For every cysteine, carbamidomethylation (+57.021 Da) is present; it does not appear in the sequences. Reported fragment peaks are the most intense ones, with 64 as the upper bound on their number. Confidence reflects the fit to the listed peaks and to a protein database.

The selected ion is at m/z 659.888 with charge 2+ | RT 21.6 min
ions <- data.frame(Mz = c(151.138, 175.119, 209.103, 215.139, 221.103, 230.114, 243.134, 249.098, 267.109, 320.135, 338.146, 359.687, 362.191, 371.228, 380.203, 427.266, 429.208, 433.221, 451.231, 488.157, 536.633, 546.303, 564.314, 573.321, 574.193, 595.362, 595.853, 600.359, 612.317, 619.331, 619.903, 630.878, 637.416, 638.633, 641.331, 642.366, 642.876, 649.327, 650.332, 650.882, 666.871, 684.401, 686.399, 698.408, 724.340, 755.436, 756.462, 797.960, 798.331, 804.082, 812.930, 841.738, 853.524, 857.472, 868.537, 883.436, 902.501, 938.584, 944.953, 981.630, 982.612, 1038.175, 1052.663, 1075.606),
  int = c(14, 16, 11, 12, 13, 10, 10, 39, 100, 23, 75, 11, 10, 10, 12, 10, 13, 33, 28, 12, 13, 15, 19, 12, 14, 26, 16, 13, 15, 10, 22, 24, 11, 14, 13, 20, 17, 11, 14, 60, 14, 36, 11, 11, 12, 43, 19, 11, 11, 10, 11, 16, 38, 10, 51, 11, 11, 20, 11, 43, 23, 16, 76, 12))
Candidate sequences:
  EHALLAYTLGVK(+4): 99%
PTMs: a SILAC label on K12
Theoretical neutral mass: 1317.7594 Da
Matched intensity: 47%
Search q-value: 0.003
Neutral mass: 1317.761 Da
Fragment matches: b2 267.109; y10 1052.663; b3 338.146; precursor-H2O++ 650.882; y8 868.537; y9 981.630; b2-H2O 249.098; b4-H2O 433.221; b4 451.231; y11++ 595.362; b3-H2O 320.135; b5 564.314; b5-H2O 546.303; y1 151.138; TL internal 215.139; HA internal 209.103; TLGV internal 371.228

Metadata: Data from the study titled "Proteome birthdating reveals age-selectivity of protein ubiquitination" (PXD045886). Sample origin: Homo sapiens. The sample: treatment: vehicle (DMSO). Digestion was done with trypsin. The peptide ions were fragmented by HCD; the mass spectrometer was Orbitrap Fusion Lumos.